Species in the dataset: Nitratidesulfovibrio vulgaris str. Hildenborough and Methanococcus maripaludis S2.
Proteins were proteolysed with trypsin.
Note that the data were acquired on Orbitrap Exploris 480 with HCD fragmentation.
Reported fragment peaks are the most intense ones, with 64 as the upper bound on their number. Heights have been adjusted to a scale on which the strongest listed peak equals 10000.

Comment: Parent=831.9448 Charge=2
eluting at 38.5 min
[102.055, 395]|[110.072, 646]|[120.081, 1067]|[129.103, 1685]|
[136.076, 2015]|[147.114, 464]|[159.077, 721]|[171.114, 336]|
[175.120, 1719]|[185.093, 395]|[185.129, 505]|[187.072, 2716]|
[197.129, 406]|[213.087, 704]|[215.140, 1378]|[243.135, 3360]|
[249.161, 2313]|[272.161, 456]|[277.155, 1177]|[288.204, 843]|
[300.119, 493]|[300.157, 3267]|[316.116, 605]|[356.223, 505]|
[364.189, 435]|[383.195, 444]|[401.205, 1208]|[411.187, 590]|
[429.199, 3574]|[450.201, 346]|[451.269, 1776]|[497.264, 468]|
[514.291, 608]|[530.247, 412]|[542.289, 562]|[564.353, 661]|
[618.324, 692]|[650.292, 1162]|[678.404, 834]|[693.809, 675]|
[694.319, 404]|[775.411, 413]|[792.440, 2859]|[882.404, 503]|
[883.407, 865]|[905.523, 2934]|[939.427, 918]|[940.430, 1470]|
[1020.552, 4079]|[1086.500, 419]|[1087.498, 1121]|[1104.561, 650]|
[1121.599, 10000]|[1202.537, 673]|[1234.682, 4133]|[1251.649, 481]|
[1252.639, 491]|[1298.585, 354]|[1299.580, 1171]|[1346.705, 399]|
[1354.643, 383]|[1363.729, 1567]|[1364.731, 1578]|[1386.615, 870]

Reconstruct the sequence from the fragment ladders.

The precursor at m/z 831.9448 with charge 2+ has a neutral mass of 1661.875 Da.

Series: y; read from: C-terminus; start: water plus a proton (19.018):
y1 175.120: +156.102 = R
y2 288.204: +113.084 = L/I
y3 451.269: +163.065 = Y
y4 564.353: +113.084 = L/I
y6 792.440: +228.087 = a gap consistent with M + P, or N + N
y7 905.523: +113.083 = L/I
y8 1020.552: +115.029 = D
y9 1121.599: +101.047 = T
y10 1234.682: +113.083 = L/I
y11 1363.729: +129.047 = E
From: last y ion; to: whole peptide (MH+); difference: 299.15 = a gap consistent with L/I + W

With a proton (1.007) as the starting point, the b ladder from the N-terminus reads:
b? 187.072: +186.065 = a gap consistent with W, or A + D, or E + G
b? 300.157: +113.085 = L/I
b? 429.199: +129.042 = E
b? 542.289: +113.090 = L/I

Putting the steps together: <gap 186.065>LELTDL<gap 228.087>LYLR. This is not a full sequence. Each L may be isoleucine.

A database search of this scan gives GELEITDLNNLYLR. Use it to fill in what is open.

186.065 = GE (calculated 186.064)
228.087 = NN (calculated 228.086)
Its calculated mass is 1661.862 Da, and the precursor gives 1661.875.

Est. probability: 0.99
Peak assignments: {"175.12": "y1", "288.20": "y2", "451.27": "y3", "564.35": "y4", "792.44": "y6", "905.52": "y7", "1020.55": "y8", "1121.60": "y9", "1234.68": "y10", "1363.73": "y11", "187.07": "b2", "300.16": "b3", "429.20": "b4", "542.29": "b5", "775.41": "y6-NH3", "1346.71": "y11-NH3", "411.19": "b4-H2O", "159.08": "a2", "272.16": "a3", "401.21": "a4", "514.29": "a5", "197.13": "int(IT-H2O)", "215.14": "int(IT)", "243.14": "int(EL)", "249.16": "int(LY-CO)", "277.16": "int(LY)", "356.22": "int(LEI)", "102.06": "imm. E", "136.08": "imm. Y", "1364.73": "y11+i"}